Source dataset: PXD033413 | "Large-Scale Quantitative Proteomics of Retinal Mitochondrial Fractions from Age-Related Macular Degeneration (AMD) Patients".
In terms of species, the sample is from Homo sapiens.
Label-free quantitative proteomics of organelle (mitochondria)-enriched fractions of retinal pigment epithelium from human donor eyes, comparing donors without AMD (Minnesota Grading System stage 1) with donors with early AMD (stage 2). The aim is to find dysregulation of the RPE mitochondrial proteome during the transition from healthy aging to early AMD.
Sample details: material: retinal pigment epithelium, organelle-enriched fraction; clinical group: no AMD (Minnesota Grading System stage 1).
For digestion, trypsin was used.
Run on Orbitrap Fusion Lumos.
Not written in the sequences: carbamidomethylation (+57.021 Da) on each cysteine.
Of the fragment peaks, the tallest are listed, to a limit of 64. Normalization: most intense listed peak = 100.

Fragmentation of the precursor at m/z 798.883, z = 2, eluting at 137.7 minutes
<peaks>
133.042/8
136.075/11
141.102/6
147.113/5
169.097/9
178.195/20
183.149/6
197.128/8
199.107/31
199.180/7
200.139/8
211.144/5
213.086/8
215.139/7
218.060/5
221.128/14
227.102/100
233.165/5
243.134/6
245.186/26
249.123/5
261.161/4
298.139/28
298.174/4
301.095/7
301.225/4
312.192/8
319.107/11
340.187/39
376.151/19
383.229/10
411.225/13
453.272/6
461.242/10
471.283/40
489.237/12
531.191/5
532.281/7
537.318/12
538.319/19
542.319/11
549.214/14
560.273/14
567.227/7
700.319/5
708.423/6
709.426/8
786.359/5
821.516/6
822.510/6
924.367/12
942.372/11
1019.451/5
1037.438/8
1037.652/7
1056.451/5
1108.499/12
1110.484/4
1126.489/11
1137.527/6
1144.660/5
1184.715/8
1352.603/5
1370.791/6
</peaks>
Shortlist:
* TFCGTPDYIAPEII (confidence 85%)
* TFCGTPDYIAPEIL (confidence 5%)
PTMs: only the fixed ones | Molecular formula: C73H109N15O23S | Intensity explained: 46% | Cleavages seen: 6 of 13 | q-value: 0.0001 | Residues whose order the peaks leave open: T1-F2, C3-T5, P6-Y8, P11-E12
Annotated peaks (first sequence):
<peaks>
133.042/8 <immonium C(cam)>
136.075/11 <immonium Y>
141.102/6 <?>
147.113/5 <?>
169.097/9 <?>
178.195/20 <?>
183.149/6 <?>
197.128/8 <?>
199.107/31 <?>
199.180/7 <?>
200.139/8 <?>
211.144/5 <?>
213.086/8 <?>
215.139/7 <?>
218.060/5 <?>
221.128/14 <a2>
227.102/100 <?>
233.165/5 <?>
243.134/6 <?>
245.186/26 <y2>
249.123/5 <b2>
261.161/4 <?>
298.139/28 <internal APE>
298.174/4 <?>
301.095/7 <internal CGT-H2O>
301.225/4 <?>
312.192/8 <?>
319.107/11 <internal CGT>
340.187/39 <internal PEI>
376.151/19 <internal PDY>
383.229/10 <?>
411.225/13 <internal IAPE>
453.272/6 <y4-H2O>
461.242/10 <?>
471.283/40 <y4>
489.237/12 <internal PDYI>
531.191/5 <?>
532.281/7 <?>
537.318/12 <?>
538.319/19 <?>
542.319/11 <y5>
549.214/14 <b5-H2O>
560.273/14 <internal PDYIA>
567.227/7 <b5>
700.319/5 <?>
708.423/6 <?>
709.426/8 <?>
786.359/5 <?>
821.516/6 <?>
822.510/6 <?>
924.367/12 <b8-H2O>
942.372/11 <b8>
1019.451/5 <?>
1037.438/8 <b9-H2O>
1037.652/7 <?>
1056.451/5 <?>
1108.499/12 <b10-H2O>
1110.484/4 <?>
1126.489/11 <b10>
1137.527/6 <?>
1144.660/5 <?>
1184.715/8 <?>
1352.603/5 <b12>
1370.791/6 <?>
</peaks>